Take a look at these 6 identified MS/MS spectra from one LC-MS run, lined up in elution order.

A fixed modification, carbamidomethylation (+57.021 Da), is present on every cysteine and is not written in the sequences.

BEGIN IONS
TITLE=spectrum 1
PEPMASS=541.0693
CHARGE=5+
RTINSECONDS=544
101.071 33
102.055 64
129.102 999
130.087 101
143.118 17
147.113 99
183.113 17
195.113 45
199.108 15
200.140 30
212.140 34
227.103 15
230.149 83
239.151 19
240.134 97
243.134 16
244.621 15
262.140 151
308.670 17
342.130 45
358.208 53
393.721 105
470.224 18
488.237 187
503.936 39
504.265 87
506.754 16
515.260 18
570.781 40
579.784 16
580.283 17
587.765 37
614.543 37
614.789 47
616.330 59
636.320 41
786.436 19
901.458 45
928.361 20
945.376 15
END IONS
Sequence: TKQVEKN[Deamidated]DDDQKIEQDGIKPEDK
ID confidence: 85%
Lower-ranked matches: TKQVEKNDDDQ[Deamidated]KIEQDGIKPEDK (10%)
Same sequence; the site is what is uncertain.
Calculated mass: 2700.3090 Da | Mass error: +0.4 ppm | Neutral mass: 2700.310 Da | Stretches of unproven order: T1-K2, V4-D10, Q11-K12, G17-I18, P20-E21
Peak labels, taking the likeliest candidate: 129.102 [y1-H2O], 488.237 [y4], 262.140 [y2], 393.721 [y7^2], 130.087 [y1-NH3], 147.113 [y1], 230.149 [b2], 102.055 [immonium E], 616.330 [y5], 358.208 [b3], 342.130 [internal PED], 901.458 [y8], 636.320 [y11^2], 570.781 [y10-H2O^2], 587.765 [b10^2], 212.140 [b2-H2O], 101.071 [immonium Q], 786.436 [y7], 515.260 [y9^2], 470.224 [y4-H2O], 580.283 [y10^2 iso1], 308.670 [y5^2], 506.754 [y9-NH3^2], 579.784 [y10^2], 243.134 [internal IE], 227.103 [internal PE], 244.621 [y4^2], 199.108 [internal PE-CO]

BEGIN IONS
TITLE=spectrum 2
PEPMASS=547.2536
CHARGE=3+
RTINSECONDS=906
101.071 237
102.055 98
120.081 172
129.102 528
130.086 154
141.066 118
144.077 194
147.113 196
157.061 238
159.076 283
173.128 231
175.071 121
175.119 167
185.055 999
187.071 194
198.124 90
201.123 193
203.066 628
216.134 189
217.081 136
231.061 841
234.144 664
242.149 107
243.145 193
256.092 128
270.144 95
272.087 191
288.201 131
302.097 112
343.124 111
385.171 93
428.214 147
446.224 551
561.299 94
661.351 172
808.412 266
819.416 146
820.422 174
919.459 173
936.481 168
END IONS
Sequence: DDADSSIQFSKPDSK
ID confidence: 99%
Calculated mass: 1638.7373 Da | Mass error: +1.0 ppm | Neutral mass: 1638.739 Da | Stretches of unproven order: D4-I7, S10-K11, P12-D13
Peak labels: 231.061 [b2], 234.144 [y2], 203.066 [a2], 446.224 [y4], 129.102 [y1-H2O], 159.076 [internal DA-CO], 808.412 [y7], 157.061 [internal SS-H2O], 101.071 [immonium Q], 173.128 [internal SI-CO], 147.113 [y1], 187.071 [internal DA], 201.123 [internal SI], 216.134 [y2-H2O], 919.459 [y8-NH3], 120.081 [immonium F], 661.351 [y6], 936.481 [y8], 130.086 [y1-NH3], 428.214 [y4-H2O], 175.071 [internal SS], 302.097 [b3], 242.149 [internal IQ]

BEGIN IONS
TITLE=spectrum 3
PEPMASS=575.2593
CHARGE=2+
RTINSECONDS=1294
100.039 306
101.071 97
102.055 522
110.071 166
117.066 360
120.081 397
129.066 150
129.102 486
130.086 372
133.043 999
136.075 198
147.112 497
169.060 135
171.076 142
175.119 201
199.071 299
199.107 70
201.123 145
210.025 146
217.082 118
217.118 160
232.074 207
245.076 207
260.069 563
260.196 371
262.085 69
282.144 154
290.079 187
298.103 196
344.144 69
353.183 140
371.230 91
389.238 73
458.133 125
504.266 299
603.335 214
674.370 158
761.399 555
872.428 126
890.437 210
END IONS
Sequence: [Acetyl]-GCESAVDELK
ID confidence: 99%
Calculated mass: 1148.5020 Da | Mass error: +1.8 ppm | Neutral mass: 1148.504 Da | Stretches of unproven order: none
Peak labels: 133.043 [immonium C(cam)], 260.069 [b2], 761.399 [y7], 102.055 [immonium E], 147.112 [y1], 129.102 [y1-H2O], 130.086 [y1-NH3], 260.196 [y2], 100.039 [b1], 199.071 [internal ES-H2O], 504.266 [y4], 603.335 [y5], 890.437 [y8], 245.076 [internal DE], 232.074 [a2], 290.079 [internal CE], 674.370 [y6], 872.428 [y8-H2O], 458.133 [b4-H2O], 217.082 [internal ES], 371.230 [y3-H2O], 389.238 [y3], 262.085 [internal CE-CO], 344.144 [internal VDE]

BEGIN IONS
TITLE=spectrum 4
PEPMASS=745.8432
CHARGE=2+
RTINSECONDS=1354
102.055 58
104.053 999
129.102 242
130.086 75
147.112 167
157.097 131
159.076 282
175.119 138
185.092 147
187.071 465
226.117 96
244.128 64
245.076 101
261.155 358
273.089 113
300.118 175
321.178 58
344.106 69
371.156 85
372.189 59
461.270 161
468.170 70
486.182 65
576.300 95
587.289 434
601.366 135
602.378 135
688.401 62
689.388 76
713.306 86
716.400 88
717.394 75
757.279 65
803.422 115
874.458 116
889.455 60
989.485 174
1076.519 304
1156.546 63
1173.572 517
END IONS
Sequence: DAMPSDANLN[Deamidated]SINK
ID confidence: 90%
Lower-ranked matches: DAMPSDAN[Deamidated]LNSINK (10%)
Same sequence; the site is what is uncertain.
Calculated mass: 1489.6719 Da | Mass error: -0.0 ppm | Neutral mass: 1489.672 Da | Stretches of unproven order: D1-A2, N8-L9, S11-I12
Peak labels, taking the likeliest candidate: 104.053 [immonium M], 1173.572 [y11], 187.071 [b2], 587.289 [y11^2], 261.155 [y2], 1076.519 [y10], 159.076 [a2], 129.102 [y1-H2O], 300.118 [internal PSD], 989.485 [y9], 147.112 [y1], 461.270 [y4], 185.092 [internal PS], 157.097 [internal PS-CO], 874.458 [y8], 803.422 [y7], 576.300 [y5], 371.156 [internal PSDA], 130.086 [y1-NH3], 244.128 [y2-NH3], 1156.546 [y11-NH3]

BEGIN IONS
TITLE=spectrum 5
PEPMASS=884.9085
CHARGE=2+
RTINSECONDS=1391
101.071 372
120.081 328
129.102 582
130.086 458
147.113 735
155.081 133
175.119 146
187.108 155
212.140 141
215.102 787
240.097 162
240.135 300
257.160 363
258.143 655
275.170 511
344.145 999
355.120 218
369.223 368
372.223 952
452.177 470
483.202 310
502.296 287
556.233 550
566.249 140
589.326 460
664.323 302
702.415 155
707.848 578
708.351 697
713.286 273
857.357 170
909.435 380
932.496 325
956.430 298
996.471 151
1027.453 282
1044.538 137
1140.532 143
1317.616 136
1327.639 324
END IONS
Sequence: [Gln->pyro-Glu]-QQDPPCQTELSNIQK
ID confidence: 99%
Calculated mass: 1767.8098 Da | Mass error: -4.1 ppm | Neutral mass: 1767.802 Da | Stretches of unproven order: Q1-Q2, P5-Q7, T8-E9, N12-I13
Peak labels: 147.113 [y1], 708.351 [y12^2 iso1], 258.143 [y2-NH3], 129.102 [y1-H2O], 707.848 [y12^2], 275.170 [y2], 452.177 [b4], 589.326 [y5], 130.086 [y1-NH3], 101.071 [immonium Q], 257.160 [y2-H2O], 932.496 [y8], 483.202 [internal PPCQ], 502.296 [y4], 713.286 [internal PPCQTE], 355.120 [b3], 240.097 [b2], 702.415 [y6]

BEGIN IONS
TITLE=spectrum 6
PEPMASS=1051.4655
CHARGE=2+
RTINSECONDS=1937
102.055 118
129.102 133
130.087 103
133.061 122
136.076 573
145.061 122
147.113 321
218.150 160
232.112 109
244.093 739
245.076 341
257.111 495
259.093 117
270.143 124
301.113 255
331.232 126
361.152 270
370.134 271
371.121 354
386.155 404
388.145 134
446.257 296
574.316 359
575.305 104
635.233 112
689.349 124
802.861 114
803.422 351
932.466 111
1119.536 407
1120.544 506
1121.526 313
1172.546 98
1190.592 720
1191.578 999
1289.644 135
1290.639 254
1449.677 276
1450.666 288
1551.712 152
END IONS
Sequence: DQGSYTCVASTELDQ[Deamidated]DLAK
ID confidence: 99%
Calculated mass: 2100.9157 Da | Mass error: +0.3 ppm | Neutral mass: 2100.916 Da | Stretches of unproven order: D1-Q2, S10-T11, L13-D14
Peak labels: 1191.578 [y11], 244.093 [b2], 136.076 [immonium Y], 1120.544 [y10], 371.121 [b4-NH3], 803.422 [y7], 245.076 [internal DQ[Deamidated]], 147.113 [y1], 446.257 [y4], 1450.666 [y13], 370.134 [b4-H2O], 361.152 [internal TCV], 301.113 [b3], 1290.639 [y12], 218.150 [y2], 1551.712 [y14], 388.145 [b4], 129.102 [y1-H2O], 331.232 [y3], 145.061 [internal GS], 102.055 [immonium E], 635.233 [b6-NH3], 932.466 [y8], 575.305 [y5], 130.087 [y1-NH3]

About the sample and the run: The sample derives from Homo sapiens. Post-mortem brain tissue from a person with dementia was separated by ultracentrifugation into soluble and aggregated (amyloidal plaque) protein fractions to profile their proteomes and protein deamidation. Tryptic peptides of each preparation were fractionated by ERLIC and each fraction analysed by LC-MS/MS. Recorded for this sample: run type: fraction series; material: post-mortem brain tissue; clinical group: dementia; fraction: ERLIC fraction 16. Protease for the digest: trypsin. Spectra were acquired by HCD fragmentation.